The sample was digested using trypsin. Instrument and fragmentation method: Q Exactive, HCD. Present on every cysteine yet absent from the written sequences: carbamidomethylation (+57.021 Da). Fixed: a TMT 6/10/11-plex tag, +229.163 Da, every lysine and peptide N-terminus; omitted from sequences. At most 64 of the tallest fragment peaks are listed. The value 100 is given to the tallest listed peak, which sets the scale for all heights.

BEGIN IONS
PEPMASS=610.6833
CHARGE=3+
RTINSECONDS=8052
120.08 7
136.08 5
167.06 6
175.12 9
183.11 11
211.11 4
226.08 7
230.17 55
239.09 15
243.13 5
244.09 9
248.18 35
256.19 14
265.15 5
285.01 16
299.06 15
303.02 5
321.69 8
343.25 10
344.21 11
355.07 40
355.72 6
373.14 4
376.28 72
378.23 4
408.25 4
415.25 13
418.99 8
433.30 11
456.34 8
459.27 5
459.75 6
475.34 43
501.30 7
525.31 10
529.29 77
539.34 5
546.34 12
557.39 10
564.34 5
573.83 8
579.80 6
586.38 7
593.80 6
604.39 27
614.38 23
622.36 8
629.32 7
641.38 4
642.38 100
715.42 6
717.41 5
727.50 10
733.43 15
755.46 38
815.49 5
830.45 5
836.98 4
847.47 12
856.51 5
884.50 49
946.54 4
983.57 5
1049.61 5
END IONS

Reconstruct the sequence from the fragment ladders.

Given a precursor m/z of 610.6833 and a charge of 3+, the neutral mass equals 1829.028 Da.

Take water plus a proton (19.018) as the start and read the y series from the C-terminus:
y1 376.28: +357.26 = K(+229.16)
y2 475.34: +99.06 = V
y3 604.39: +129.05 = E
y4 733.43: +129.04 = E
y5 847.47: +114.04 = N
y6 946.54: +99.07 = V
MH+ minus the last y ion: 883.50 = an unassigned stretch

b ladder (N-terminus first), start = proton (1.007):
b1 344.21: +343.20 = N with the terminal +229.16
b2 415.25: +71.04 = A
b3 529.29: +114.04 = N
b4 642.38: +113.09 = L/I
b5 755.46: +113.08 = L/I
b6 884.50: +129.04 = E
b7 983.57: +99.07 = V

The spectrum matches NANLIEVNEEVK, whose calculated mass is 1829.030 Da. Caveat: nothing in these steps tells L from I.

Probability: 99%
Assignments: 376.28 -> y(1), 475.34 -> y(2), 604.39 -> y(3), 733.43 -> y(4), 847.47 -> y(5), 946.54 -> y(6), 344.21 -> b(1), 415.25 -> b(2), 529.29 -> b(3), 642.38 -> b(4), 755.46 -> b(5), 884.50 -> b(6), 983.57 -> b(7), 586.38 -> y(3)-H2O, 715.42 -> y(4)-H2O, 830.45 -> y(5)-NH3, 501.30 -> a(3), 614.38 -> a(4), 856.51 -> a(6), 226.08 -> int(NE-H2O), 243.13 -> int(IE), 244.09 -> int(NE), 373.14 -> int(NEE), 230.17 -> whole tag